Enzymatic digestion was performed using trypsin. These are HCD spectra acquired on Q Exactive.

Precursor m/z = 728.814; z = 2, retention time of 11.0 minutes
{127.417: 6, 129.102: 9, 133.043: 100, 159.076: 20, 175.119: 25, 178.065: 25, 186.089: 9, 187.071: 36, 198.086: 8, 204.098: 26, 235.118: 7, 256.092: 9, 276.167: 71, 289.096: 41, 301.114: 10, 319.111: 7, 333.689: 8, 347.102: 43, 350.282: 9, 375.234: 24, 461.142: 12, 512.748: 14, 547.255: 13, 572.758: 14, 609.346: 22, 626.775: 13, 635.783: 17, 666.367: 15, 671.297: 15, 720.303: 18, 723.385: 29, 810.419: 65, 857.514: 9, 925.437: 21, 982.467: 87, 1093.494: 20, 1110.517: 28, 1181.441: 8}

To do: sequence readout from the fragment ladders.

Precursor m/z = 728.814, charge = 2+, neutral mass = 1455.613 Da.

The y series goes from the C-terminus, and its starting value is water plus a proton (19.018):
y1 175.119: +156.101 = R
y2 276.167: +101.048 = T
y3 375.234: +99.067 = V
y5 609.346: +234.112 = possibly A + Y, or F + S, or H + P
y6 666.367: +57.021 = G
y7 723.385: +57.018 = G
y8 810.419: +87.034 = S
y9 925.437: +115.018 = D
y10 982.467: +57.030 = G
y11 1110.517: +128.050 = Q
Interval from the last y ion to the full peptide (MH+): 346.10 = possibly C(+57.02) + W

b series read N-terminus first; origin at a proton (1.007):
b(n) 187.071: +186.064 = possibly W, or A + D, or E + G
b(n) 347.102: +160.031 = C(+57.02)

These singly charged ions give only part of the sequence: (186.064 Da)C(cam)QGDSGG(234.112 Da)VTR.

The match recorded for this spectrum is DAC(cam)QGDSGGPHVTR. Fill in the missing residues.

186.064 Da is DA, whose residues add up to 186.064.
234.112 Da is PH, whose residues add up to 234.112.
Whole peptide: calculated 1455.616 Da, measured 1455.613.

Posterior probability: 99%
Annotated peaks: {"imm C(cam)": 133.04, "a2": 159.08, "y1": 175.12, "int QG": 186.09, "b2": 187.07, "int PH": 235.12, "y2": 276.17, "int C(cam)Q": 289.10, "int QGD": 301.11, "a3": 319.11, "b3": 347.10, "y3": 375.23, "int C(cam)QGD": 461.14, "y11-17^2": 547.26, "y5": 609.35, "y12-18^2": 626.78, "y12^2": 635.78, "y6": 666.37, "y13^2": 671.30, "precursor-17^2": 720.30, "y7": 723.39, "y8": 810.42, "y9": 925.44, "y10": 982.47, "y11-17": 1093.49, "y11": 1110.52}